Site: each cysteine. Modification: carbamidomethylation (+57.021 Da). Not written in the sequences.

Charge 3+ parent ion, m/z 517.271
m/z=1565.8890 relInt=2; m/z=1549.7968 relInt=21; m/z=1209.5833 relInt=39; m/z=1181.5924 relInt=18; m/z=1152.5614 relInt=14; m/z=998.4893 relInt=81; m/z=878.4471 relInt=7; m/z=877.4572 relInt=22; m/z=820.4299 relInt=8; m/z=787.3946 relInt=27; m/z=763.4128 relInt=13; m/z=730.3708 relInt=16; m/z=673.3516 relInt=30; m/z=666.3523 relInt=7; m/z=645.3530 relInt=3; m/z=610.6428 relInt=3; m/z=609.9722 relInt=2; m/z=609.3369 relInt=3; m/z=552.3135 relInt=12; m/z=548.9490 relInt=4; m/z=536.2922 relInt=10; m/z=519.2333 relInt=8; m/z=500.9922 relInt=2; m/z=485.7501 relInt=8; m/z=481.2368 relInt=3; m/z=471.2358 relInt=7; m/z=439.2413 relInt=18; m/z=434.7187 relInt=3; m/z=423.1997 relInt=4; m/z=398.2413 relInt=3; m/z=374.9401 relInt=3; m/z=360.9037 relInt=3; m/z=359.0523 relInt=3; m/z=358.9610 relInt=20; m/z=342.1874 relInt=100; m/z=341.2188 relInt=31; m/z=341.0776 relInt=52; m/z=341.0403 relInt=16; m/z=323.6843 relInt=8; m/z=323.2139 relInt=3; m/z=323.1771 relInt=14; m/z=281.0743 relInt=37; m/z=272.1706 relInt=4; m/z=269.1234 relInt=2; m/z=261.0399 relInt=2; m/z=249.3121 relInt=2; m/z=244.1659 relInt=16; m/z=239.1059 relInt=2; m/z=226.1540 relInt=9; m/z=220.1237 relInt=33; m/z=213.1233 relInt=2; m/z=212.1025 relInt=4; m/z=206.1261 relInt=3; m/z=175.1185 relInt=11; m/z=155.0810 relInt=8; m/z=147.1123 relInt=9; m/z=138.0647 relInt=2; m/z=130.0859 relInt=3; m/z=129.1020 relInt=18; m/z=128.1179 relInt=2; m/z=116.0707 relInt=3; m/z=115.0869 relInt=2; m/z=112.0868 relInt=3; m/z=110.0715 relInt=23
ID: NPPNIHNFIQMPK
Estimated confidence: 0.99
Next best: none close
Modifications: none; Chemical formula: C70H108N20O18S; Monoisotopic mass: 1548.7871 Da; Matched intensity: 27%; Cleavages seen: 7 of 12; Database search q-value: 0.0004; Order not shown by the fragments: N1-P2, P3-N4, F8-M11
Peak labels: 147.1123 [y1]; 244.1659 [y2]; 763.4128 [y6]; 877.4572 [y7]; 439.2413 [y7++]; 212.1025 [b2]; 423.1997 [b4]; 536.2922 [b5]; 673.3516 [b6]; 787.3946 [b7]; 129.1020 [y1-H2O]; 130.0859 [y1-NH3]; 226.1540 [y2-H2O]; 1549.7968 [precursor]; 110.0715 [imm. H]

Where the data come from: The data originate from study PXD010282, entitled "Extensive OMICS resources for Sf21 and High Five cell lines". Species in the dataset: Spodoptera frugiperda and Trichoplusia ni. Digested with trypsin. Processing: isotope clusters collapsed and converted to charge 1; other peaks left as measured.